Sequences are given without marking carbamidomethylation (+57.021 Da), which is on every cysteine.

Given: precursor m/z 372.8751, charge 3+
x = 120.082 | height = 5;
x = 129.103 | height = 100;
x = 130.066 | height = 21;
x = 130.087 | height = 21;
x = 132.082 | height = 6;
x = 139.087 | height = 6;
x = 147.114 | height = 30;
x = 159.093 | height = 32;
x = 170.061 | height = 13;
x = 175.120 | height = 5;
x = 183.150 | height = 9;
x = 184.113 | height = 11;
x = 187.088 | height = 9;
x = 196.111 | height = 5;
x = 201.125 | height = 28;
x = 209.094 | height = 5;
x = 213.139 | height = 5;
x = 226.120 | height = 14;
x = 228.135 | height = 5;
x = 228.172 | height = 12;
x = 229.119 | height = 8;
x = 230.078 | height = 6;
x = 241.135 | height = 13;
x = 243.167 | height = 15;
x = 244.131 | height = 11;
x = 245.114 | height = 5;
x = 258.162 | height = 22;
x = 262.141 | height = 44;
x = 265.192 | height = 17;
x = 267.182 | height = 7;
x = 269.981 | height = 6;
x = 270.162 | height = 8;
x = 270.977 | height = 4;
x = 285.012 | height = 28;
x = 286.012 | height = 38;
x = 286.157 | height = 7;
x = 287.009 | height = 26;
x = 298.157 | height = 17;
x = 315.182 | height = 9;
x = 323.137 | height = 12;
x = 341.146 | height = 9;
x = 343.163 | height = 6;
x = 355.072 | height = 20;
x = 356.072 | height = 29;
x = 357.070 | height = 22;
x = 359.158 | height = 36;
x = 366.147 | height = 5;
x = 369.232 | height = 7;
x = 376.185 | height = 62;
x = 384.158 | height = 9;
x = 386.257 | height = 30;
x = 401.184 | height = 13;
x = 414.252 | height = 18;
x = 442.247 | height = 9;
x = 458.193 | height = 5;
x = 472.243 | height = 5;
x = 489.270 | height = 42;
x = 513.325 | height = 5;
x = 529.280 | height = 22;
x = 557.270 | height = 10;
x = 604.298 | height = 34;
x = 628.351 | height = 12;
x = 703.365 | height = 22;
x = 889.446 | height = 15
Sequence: VKWVDINDK, 99%
Modifications: none | Chemical formula: C51H81N13O15 | Precursor mass error: +5.3 ppm | Explained intensity: 53% | Source protein: ADP-ribose pyrophosphatase, mitochondrial (NUDT9, Q9BW91) | Precursor neutral mass: 1115.603 Da
Marked peaks: 147.11 [y1], 262.14 [y2], 376.19 [y3], 489.27 [y4], 604.30 [y5], 703.37 [y6], 889.45 [y7], 228.17 [b2], 414.25 [b3], 513.33 [b4], 628.35 [b5], 129.10 [y1-H2O], 130.09 [y1-NH3], 244.13 [y2-H2O], 245.11 [y2-NH3], 359.16 [y3-NH3], 472.24 [y4-NH3], 386.26 [a3], 343.16 [internal-DIN], 401.18 [internal-WVD], 458.19 [internal-DIND], 529.28 [internal-KWVD], 159.09 [Imm-W]

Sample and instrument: This one is from Homo sapiens. Proteins were proteolysed with trypsin. Fragmentation used: HCD.